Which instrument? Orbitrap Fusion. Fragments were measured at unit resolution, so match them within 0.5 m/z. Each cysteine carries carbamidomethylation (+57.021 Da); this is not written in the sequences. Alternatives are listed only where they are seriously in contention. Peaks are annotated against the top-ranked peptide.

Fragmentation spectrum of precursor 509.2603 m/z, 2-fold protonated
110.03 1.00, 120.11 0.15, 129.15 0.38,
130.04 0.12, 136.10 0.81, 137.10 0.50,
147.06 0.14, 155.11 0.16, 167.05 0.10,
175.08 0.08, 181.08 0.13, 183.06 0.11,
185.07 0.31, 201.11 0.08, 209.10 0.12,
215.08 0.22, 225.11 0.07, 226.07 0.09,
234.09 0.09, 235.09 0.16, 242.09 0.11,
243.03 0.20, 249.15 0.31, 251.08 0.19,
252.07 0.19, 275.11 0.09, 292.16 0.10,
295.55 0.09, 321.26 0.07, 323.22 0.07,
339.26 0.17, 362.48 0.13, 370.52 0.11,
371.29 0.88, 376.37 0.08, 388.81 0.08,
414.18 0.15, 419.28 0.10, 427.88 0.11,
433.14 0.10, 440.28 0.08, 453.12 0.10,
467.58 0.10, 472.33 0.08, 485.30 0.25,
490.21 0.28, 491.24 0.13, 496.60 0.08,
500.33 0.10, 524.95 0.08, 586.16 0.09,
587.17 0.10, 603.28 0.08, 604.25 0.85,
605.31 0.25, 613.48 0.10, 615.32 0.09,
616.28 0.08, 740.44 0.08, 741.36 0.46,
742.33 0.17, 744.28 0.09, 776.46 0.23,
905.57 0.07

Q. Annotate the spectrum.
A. 110.03: immonium H, 167.05: y(1)-H2O, 185.07: y(1), 249.15: a(2), 371.29: y(6)++, 414.18: b(3), 419.28: y(3), 427.88: y(7)++, 472.33: y(4)-H2O, 490.21: y(4), 500.33: parent-H2O++, 604.25: y(5), 605.31: y(5) 13C, 741.36: y(6), 742.33: y(6) 13C, 744.28: b(6)-H2O

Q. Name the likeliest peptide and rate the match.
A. YLHNAYAR[+10.0083] - high

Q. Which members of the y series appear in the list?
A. y1, y3, y4, y5, y6 and y7.

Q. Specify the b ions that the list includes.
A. b3.

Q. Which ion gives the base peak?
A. At m/z 110.03: immonium H, corresponding to the immonium ion of histidine.

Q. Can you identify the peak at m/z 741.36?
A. The identity of the m/z 741.36 peak is y(6): the last 6 residues (HNAYAR), charge 1+.